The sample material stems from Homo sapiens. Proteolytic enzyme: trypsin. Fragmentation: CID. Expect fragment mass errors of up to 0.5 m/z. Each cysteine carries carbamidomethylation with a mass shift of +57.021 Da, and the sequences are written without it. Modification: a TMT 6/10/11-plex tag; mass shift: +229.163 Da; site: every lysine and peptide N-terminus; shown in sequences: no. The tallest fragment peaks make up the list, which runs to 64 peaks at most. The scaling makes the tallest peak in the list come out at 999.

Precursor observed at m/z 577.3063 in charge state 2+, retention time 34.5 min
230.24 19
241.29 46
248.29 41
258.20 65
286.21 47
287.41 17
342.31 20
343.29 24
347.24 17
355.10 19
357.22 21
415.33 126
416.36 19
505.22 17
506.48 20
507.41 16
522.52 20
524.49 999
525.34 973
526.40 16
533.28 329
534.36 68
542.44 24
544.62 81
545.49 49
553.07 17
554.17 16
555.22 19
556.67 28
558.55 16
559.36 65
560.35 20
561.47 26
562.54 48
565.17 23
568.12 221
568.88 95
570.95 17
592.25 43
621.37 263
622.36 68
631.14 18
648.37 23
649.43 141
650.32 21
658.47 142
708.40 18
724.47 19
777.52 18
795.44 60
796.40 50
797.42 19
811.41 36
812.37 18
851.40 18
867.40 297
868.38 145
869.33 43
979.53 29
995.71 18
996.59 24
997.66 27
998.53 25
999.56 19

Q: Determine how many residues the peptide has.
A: The peptide has 8 residues.

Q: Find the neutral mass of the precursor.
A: The m/z less the proton mass (1.00728), all multiplied by 2, is 1152.598 Da.

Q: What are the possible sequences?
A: LYDSSPSR
Probability: 98%

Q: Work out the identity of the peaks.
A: [(533.28, "y5"), (621.37, "b3"), (568.12, "parent-18(2+)"), (534.36, "y5 13C"), (622.36, "b3 13C"), (795.44, "b5"), (811.41, "y7"), (979.53, "b7"), (343.29, "b1"), (648.37, "y6"), (812.37, "y7 13C")]